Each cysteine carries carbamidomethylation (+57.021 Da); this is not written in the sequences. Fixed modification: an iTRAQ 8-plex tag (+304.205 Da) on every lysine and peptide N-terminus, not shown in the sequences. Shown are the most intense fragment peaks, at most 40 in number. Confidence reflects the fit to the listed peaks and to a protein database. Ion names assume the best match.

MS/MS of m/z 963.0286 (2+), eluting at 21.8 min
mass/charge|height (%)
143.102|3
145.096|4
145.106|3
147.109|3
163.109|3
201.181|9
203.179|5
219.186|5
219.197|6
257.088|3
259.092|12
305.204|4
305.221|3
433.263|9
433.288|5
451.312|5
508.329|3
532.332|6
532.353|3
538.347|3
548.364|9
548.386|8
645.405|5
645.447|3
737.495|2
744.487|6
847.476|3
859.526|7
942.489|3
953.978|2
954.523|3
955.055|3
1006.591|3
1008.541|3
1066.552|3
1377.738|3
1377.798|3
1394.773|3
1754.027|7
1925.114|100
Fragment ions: 451.312 (y1 +K); 548.364 (y2 +P); 433.263 (b1 +Q); 532.332 (b2 +V); 645.405 (b3 +L); 744.487 (b4 +V); 859.526 (b5 +D); 1006.591 (b6 +F); 1377.738 (b9 +QEN); 954.523 (precursor-NH3++)
ID: QVLVDFQENPK
Confidence: very strong, 99%
Elemental formula: C73[13C]14H141N21[15N]2O25 | Theoretical neutral mass: 1924.0879 Da | Precursor error: -23.5 ppm | Intensity explained: 20% | Cleavages seen: 8 of 10 | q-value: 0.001 | Observed mass: 1924.043 Da | Residues whose order the peaks leave open: Q7-N9

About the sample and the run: The material is from Arachis hypogaea. Recorded for this sample: run type: fraction series; material: shell; extract: high-pH reversed-phase peptide fraction; itraq channels: mixed treatment conditions. Protease used: trypsin. The mass spectrometer used for acquisition was TripleTOF 5600.